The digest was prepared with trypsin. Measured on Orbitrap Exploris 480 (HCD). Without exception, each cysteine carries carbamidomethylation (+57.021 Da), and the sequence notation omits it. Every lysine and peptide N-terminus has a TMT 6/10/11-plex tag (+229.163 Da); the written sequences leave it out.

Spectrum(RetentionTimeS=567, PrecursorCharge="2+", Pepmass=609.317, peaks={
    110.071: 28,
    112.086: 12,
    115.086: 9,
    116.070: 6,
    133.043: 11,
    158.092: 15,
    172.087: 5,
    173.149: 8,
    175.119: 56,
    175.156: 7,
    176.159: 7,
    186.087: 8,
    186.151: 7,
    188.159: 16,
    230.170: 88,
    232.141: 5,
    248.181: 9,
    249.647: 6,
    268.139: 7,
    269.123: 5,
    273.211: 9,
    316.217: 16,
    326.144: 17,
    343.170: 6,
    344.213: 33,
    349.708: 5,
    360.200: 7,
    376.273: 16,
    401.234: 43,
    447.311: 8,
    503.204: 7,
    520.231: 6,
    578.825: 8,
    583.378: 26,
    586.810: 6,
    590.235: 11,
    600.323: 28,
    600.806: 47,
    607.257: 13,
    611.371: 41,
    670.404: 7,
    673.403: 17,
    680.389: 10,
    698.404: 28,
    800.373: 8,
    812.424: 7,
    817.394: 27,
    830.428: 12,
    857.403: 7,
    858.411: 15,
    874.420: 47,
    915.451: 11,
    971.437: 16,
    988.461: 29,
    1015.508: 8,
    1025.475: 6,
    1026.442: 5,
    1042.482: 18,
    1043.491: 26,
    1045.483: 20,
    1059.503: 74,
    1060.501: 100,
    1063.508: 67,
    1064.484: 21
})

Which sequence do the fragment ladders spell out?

The neutral mass of the precursor (m/z 609.317, 2+) is 1216.619 Da.

Series: y; read from: C-terminus; start: water plus a proton (19.018):
y1 175.119: +156.101 = R
y3 360.200: +185.081 = a gap that may be A + N, or G + Q (this step gives no order)
y4 520.231: +160.031 = C(+57.02)
y5 607.257: +87.026 = S
y7 817.394: +210.137 = a gap that may be L/I + P (this step gives no order)
y8 874.420: +57.026 = G
Intact peptide (MH+) less the final y ion: 343.21 = N with the terminal +229.16

From the N-terminus, the b series, with one proton (1.007) as its origin:
b1 344.213: +343.206 = N with the terminal +229.16
b2 401.234: +57.021 = G
b4 611.371: +210.137 = a gap that may be L/I + P (this step gives no order)
b5 698.404: +87.033 = S
b7 915.451: +217.047 = a gap that may be C(+57.02) + G (this step gives no order)
What is left from the last b ion to MH+ less water: 284.17 = a gap that may be Q + R (this step gives no order)

From b 915.451, y 360.200 and the neutral mass: 57.02 = G
From b 915.451, y 175.119 and the neutral mass: 128.06 = Q

Putting the steps together: NG[210.137 Da]SCGQR. This is not a full sequence.

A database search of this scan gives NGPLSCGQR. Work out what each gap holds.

PL accounts for the 210.137 gap (calc. 210.137).
Peptide mass: 1216.619 Da (calculated).

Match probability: 99%
Marked peaks:
175.12	y1
360.20	y3
520.23	y4
607.26	y5
817.39	y7
874.42	y8
344.21	b1
401.23	b2
611.37	b4
698.40	b5
915.45	b7
158.09	y1-NH3
343.17	y3-NH3
503.20	y4-NH3
590.24	y5-NH3
800.37	y7-NH3
857.40	y8-NH3
680.39	b5-H2O
316.22	a1
583.38	a4
670.40	a5
600.81	prec-NH3^2
112.09	imm. R-NH3
133.04	imm. C(cam)
230.17	cleaved tag